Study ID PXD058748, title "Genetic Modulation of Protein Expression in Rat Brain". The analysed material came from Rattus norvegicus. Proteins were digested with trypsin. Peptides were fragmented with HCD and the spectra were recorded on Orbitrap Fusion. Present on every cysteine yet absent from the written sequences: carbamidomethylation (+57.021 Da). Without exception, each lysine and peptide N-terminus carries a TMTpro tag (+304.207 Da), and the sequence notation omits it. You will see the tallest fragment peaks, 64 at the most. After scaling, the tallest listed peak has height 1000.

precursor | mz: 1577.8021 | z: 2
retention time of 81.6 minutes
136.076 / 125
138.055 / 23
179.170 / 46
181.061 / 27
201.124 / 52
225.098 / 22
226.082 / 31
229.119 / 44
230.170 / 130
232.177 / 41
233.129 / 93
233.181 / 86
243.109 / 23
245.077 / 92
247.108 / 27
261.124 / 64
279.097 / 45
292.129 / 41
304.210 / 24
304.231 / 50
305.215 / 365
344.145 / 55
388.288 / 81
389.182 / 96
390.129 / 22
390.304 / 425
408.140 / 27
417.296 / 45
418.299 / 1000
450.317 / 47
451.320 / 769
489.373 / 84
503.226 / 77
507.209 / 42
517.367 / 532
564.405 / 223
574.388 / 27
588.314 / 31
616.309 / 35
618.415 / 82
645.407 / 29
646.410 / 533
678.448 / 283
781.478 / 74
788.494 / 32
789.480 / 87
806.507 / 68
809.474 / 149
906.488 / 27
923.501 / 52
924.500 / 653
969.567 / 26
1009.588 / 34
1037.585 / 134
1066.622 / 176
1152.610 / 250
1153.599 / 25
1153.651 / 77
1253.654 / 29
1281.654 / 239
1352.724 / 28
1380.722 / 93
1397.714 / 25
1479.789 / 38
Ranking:
* LVEYDIDEVVYDEDSPYQNIK	99%
Elemental formula: C130[13C]14H218N26[15N]4O48
Intensity explained: 90%
Precursor neutral mass: 3153.590 Da
Identified fragments:
136.076 / 125 (imm Y)
138.055 / 23 (unknown)
179.170 / 46 (unknown)
181.061 / 27 (unknown)
201.124 / 52 (int. VE-CO)
225.098 / 22 (unknown)
226.082 / 31 (unknown)
229.119 / 44 (int. VE)
230.170 / 130 (unknown)
232.177 / 41 (unknown)
233.129 / 93 (int. PY-CO)
233.181 / 86 (unknown)
243.109 / 23 (int. QN)
245.077 / 92 (int. DE)
247.108 / 27 (unknown)
261.124 / 64 (int. PY)
279.097 / 45 (int. YD)
292.129 / 41 (int. YQ)
304.210 / 24 (unknown)
304.231 / 50 (unknown)
305.215 / 365 (whole tag)
344.145 / 55 (int. DID)
388.288 / 81 (unknown)
389.182 / 96 (int. PYQ)
390.129 / 22 (int. EYD-H2O)
390.304 / 425 (a(1))
408.140 / 27 (int. EYD)
417.296 / 45 (unknown)
418.299 / 1000 (b(1))
450.317 / 47 (unknown)
451.320 / 769 (y(1))
489.373 / 84 (a(2))
503.226 / 77 (int. PYQN)
507.209 / 42 (int. VEYD)
517.367 / 532 (b(2))
564.405 / 223 (y(2))
574.388 / 27 (unknown)
588.314 / 31 (unknown)
616.309 / 35 (int. PYQNI)
618.415 / 82 (a(3))
645.407 / 29 (unknown)
646.410 / 533 (b(3))
678.448 / 283 (y(3))
781.478 / 74 (a(4))
788.494 / 32 (y(4)-H2O)
789.480 / 87 (y(4)-NH3)
806.507 / 68 (y(4))
809.474 / 149 (b(4))
906.488 / 27 (b(5)-H2O)
923.501 / 52 (unknown)
924.500 / 653 (b(5))
969.567 / 26 (y(5))
1009.588 / 34 (a(6))
1037.585 / 134 (b(6))
1066.622 / 176 (y(6))
1152.610 / 250 (b(7))
1153.599 / 25 (unknown)
1153.651 / 77 (y(7))
1253.654 / 29 (a(8))
1281.654 / 239 (b(8))
1352.724 / 28 (a(9))
1380.722 / 93 (b(9))
1397.714 / 25 (y(9))
1479.789 / 38 (b(10))